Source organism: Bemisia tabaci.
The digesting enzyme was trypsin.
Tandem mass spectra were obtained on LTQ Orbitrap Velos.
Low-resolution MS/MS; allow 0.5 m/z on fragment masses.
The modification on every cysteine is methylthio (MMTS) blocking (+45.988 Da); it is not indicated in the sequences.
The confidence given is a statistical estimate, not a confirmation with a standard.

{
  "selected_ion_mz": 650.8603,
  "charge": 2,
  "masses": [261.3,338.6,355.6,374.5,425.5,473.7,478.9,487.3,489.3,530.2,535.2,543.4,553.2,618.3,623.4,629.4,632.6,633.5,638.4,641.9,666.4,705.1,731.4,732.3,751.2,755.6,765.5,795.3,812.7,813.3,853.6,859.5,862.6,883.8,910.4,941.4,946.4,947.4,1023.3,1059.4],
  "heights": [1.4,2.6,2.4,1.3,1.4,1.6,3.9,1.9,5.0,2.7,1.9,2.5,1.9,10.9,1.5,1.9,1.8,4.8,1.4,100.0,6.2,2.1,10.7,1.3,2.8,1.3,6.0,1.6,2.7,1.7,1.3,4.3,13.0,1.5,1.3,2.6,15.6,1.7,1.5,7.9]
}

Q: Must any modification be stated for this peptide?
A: No, nothing to report.

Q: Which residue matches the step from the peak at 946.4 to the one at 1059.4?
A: The peaks are 113.0 apart, matching leucine or isoleucine (L/I) with residue mass 113.1.

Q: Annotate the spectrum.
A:
| m/z | ion |
|---|---|
| 489.3 | y4 |
| 530.2 | y9^2+ |
| 618.3 | y5 |
| 641.9 | parent-18^2+ |
| 666.4 | b6-17 |
| 731.4 | y6 |
| 732.3 | y6 M+1 |
| 812.7 | b7 |
| 859.5 | y7 |
| 946.4 | y8 |
| 947.4 | y8 M+1 |
| 1059.4 | y9 |

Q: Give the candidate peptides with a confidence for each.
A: QLISQIEDLNK
P(correct): 0.99

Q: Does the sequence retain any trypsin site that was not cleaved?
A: Count: 0.

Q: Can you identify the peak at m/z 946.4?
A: You are looking at y8 at m/z 946.4, which corresponds to the last 8 residues (SQIEDLNK), charge 1+.

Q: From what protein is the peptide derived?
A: GrpE protein homolog (BEMITA_LOCUS3021, A0A9P0A0D4), residues 69 to 79.

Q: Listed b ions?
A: b7.